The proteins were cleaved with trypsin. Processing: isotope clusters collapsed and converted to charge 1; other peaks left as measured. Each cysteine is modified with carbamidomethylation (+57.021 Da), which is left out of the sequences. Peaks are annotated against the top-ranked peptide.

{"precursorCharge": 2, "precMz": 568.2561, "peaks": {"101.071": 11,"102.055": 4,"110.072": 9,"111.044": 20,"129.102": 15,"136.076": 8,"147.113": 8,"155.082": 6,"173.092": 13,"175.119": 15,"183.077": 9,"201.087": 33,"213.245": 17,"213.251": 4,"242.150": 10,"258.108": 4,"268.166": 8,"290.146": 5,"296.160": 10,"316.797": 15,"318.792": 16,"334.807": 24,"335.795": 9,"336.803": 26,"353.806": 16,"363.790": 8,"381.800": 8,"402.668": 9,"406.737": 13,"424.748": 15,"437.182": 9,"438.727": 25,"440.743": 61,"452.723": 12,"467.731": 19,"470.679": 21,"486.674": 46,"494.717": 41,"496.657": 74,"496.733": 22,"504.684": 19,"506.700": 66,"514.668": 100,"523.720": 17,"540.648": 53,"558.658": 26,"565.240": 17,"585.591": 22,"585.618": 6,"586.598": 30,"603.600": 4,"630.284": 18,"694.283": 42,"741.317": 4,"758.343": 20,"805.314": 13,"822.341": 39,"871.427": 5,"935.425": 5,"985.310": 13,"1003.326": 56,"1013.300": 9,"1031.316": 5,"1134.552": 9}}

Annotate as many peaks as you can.
175.119  y1 +R
290.146  y2 +D
437.182  y3 +M[+15.9949]
565.240  y4 +Q
694.283  y5 +E
822.341  y6 +Q
935.425  y7 +I
201.087  b2 +EA
630.284  y5-CH4SO
758.343  y6-CH4SO
805.314  y6-NH3
402.668  y6-H2O 2+
871.427  y7-CH4SO
183.077  b2-H2O
296.160  b3-H2O
102.055  a1
173.092  a2
101.071  Imm-Q

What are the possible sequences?
EAIQEQM[+15.9949]DR [high, 99%]